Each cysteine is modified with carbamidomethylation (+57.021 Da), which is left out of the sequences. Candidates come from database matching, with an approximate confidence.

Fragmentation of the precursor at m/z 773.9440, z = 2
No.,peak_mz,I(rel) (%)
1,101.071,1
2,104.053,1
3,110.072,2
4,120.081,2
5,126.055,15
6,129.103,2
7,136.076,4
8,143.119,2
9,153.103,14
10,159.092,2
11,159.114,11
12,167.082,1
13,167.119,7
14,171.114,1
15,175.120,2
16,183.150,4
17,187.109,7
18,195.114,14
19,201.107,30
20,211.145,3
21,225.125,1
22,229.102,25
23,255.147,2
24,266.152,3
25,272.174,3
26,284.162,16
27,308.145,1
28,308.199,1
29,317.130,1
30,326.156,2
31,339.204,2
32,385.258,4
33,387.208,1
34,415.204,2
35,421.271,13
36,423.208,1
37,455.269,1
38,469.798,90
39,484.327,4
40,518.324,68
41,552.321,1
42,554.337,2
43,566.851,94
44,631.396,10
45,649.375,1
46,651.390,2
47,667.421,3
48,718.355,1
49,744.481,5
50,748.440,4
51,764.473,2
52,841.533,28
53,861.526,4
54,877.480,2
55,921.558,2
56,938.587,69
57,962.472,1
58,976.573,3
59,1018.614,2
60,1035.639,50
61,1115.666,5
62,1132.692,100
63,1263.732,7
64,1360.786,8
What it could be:
1. SVPMPPPPLFVLPR	99%
Mods: none | Molecular formula: C75H119N17O16S | Calculated monoisotopic mass: 1545.8741 Da | Precursor error: -0.4 ppm | Intensity explained: 91% | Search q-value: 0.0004 | Measured neutral mass: 1545.873 Da
Fragment annotation:
104.053 → immonium M
120.081 → immonium F
159.114 → a2
167.119 → internal PP-CO
175.120 → y1
183.150 → internal PL-CO
187.109 → b2
195.114 → internal PP
201.107 → internal PM-CO
211.145 → internal PL
229.102 → internal PM
255.147 → y2-NH3
266.152 → b3-H2O
272.174 → y2
284.162 → b3
308.199 → internal PPL
326.156 → internal PMP
385.258 → y3
387.208 → a4
415.204 → b4
421.271 → y7^2
423.208 → internal PMPP
455.269 → internal PPLF
469.798 → y8^2
484.327 → y4
518.324 → y9^2
552.321 → internal PPPLF
554.337 → internal PPLFV
566.851 → y10^2
631.396 → y5
649.375 → internal PPPPLF
651.390 → internal PPPLFV
667.421 → internal PPLFVL
744.481 → y6
841.533 → y7
921.558 → y8-NH3
938.587 → y8
1018.614 → y9-NH3
1035.639 → y9
1115.666 → y10-NH3
1132.692 → y10
1263.732 → y11
1360.786 → y12

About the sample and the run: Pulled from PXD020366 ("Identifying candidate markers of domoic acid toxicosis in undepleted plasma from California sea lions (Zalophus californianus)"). The sample derives from Zalophus californianus. Sample conditions: material: plasma, undepleted. Digest: trypsin. Mass spectrometer: Orbitrap Fusion Lumos.